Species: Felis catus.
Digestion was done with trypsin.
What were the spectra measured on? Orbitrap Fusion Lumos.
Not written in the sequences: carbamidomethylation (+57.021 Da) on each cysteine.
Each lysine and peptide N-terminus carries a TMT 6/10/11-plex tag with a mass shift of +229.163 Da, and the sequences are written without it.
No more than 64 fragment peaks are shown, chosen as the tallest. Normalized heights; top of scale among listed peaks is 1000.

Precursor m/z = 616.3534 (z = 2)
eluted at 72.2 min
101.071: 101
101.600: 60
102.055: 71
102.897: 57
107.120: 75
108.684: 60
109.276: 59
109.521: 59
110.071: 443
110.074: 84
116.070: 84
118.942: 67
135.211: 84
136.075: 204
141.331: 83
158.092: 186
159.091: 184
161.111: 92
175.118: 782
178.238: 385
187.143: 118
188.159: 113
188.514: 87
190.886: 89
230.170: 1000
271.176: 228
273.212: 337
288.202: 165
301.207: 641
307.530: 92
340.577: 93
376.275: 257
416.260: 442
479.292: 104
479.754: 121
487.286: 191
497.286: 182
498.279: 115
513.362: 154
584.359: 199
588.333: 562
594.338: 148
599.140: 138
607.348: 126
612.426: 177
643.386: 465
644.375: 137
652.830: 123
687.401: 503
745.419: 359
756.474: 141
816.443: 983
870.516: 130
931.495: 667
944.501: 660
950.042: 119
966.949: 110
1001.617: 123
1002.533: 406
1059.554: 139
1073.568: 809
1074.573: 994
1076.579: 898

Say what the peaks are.
175.118 y1+, 288.202 y2+, 416.260 y3+, 644.375 y5+, 745.419 y6+, 931.495 y7+, 301.207 b1+, 487.286 b2+, 588.333 b3+, 687.401 b4+, 816.443 b5+, 944.501 b6+, 158.092 y1-NH3+, 271.176 y2-NH3+, 273.212 a1+, 607.348 precursor-H2O++, 101.071 Q immonium, 102.055 E immonium, 159.091 W immonium, 230.170 intact tag

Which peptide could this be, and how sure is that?
1. AWTVEQLR | very high

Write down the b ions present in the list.
b1, b2, b3, b4, b5 and b6.

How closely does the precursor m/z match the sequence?
We calculate m/z 616.3535, so the error is -0.1 ppm.

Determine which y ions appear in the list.
y1, y2, y3, y5, y6 and y7.

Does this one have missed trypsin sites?
Zero.